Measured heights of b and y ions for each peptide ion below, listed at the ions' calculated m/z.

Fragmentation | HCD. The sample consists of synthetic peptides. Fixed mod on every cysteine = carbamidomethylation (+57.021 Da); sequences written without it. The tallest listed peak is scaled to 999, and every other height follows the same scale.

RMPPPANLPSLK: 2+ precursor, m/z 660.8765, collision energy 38
147.1128	420	y1
260.1969	248	y2
288.1489	245	b2
347.2289	144	y3
382.6972	97	b7^2
439.2393	75	b8^2
444.2816	390	y4
650.3443	275	b6
764.3872	999	b7
877.4713	335	b8
936.5513	54	y9
1061.5560	159	b10

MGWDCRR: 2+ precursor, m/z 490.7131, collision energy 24
175.1190	956	y1
189.0692	204	b2
303.6425	172	y4^2
375.1485	231	b3
396.6821	340	y5^2
425.1928	321	y6^2
490.1755	999	b4
606.2776	90	y4
806.3073	411	b6

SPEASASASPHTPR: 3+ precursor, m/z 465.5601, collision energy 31
175.1190	179	y1
185.0921	532	b2
255.6428	119	y4^2
272.1717	316	y2
304.1692	522	y5^2
314.1347	353	b3
347.6852	146	y6^2
373.2194	265	y3
383.2037	41	y7^2
385.1718	160	b4
426.7198	344	y8^2
462.2383	256	y9^2
472.2038	30	b5
505.7543	536	y10^2
510.2783	227	y4
541.2729	513	y11^2
605.7942	209	y12^2
607.3311	999	y5
654.3206	27	y13^2
694.3631	492	y6
765.4002	268	y7
852.4323	445	y8
923.4694	134	y9
1010.5014	133	y10